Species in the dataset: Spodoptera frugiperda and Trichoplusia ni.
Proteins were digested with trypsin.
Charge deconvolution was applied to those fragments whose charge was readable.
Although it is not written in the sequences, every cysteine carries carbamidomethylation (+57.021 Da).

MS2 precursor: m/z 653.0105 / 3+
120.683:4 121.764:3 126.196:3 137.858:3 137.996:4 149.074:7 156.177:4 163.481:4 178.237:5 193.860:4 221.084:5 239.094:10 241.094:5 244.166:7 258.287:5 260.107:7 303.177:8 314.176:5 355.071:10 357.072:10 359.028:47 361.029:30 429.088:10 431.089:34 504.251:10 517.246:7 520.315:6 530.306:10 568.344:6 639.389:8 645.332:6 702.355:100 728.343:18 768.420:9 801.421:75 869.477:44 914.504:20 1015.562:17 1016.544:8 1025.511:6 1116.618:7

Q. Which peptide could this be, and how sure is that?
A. MQSVAPNLTTLVGDQVGAR [0.99]

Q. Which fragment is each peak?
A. b2 = 260.107 | y3 = 303.177 | b5 = 517.246 | y5 = 530.306 | y6 = 645.332 | y7 = 702.355 | b7 = 728.343 | y8 = 801.421 | y9 = 914.504 | y10 = 1015.562 | b10-H2O = 1025.511 | y11 = 1116.618

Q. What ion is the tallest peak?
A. mz=702.355; ion=y7; description=the last 7 residues (GDQVGAR), charge 1+

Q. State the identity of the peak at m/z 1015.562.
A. m/z 1015.562 is identified as y10, representing the last 10 residues (TLVGDQVGAR), charge 1+.